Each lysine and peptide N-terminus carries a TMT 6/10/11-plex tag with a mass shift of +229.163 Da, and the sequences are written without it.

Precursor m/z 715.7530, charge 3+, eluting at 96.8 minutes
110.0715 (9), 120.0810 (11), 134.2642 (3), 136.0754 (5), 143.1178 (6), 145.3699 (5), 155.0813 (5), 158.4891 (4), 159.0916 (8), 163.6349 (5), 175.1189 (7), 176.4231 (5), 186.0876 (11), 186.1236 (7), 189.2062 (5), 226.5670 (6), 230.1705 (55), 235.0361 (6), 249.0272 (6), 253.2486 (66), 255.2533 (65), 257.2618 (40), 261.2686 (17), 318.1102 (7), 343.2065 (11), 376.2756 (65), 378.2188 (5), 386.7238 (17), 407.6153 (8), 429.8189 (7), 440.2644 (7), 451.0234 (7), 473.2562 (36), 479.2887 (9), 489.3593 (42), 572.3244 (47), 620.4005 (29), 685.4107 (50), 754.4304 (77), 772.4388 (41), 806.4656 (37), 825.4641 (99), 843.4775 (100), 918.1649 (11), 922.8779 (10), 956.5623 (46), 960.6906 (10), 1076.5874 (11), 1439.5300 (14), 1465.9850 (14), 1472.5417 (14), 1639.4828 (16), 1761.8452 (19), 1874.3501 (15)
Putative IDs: {"NEVISAIVANVDAMIK": "confident"}
Mods: only the fixed ones; Monoisotopic mass: 2144.2281 Da; Mass error: +4.2 ppm; Share of listed intensity explained: 60%; From protein: Class II aldolase/adducin N-terminal domain-containing protein (KIW84_056792, A0A9D4X1G3); Location: 360-375; Neutral mass: 2144.237 Da; Residues whose order the peaks leave open: N1-E2, V8-V11, D12-A13
Ions assigned: int(AN) 186.0876; cleaved tag 230.1705; int(DAM) 318.1102; y1 376.2756; b2 473.2562; y2 489.3593; b3 572.3244; y3 620.4005; b4 685.4107; b5-H2O 754.4304; b5 772.4388; y5 806.4656; b6-H2O 825.4641; b6 843.4775; b7 956.5623

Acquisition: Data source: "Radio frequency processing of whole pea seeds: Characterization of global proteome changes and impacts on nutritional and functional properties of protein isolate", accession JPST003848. The sample analysed here came from Lathyrus oleraceus subsp. oleraceus. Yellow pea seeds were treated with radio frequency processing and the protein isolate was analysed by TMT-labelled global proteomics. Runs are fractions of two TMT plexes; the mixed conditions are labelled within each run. Recorded for this sample: material: seed protein isolate. The enzyme used for digestion was trypsin. Note that the instrument was Q Exactive.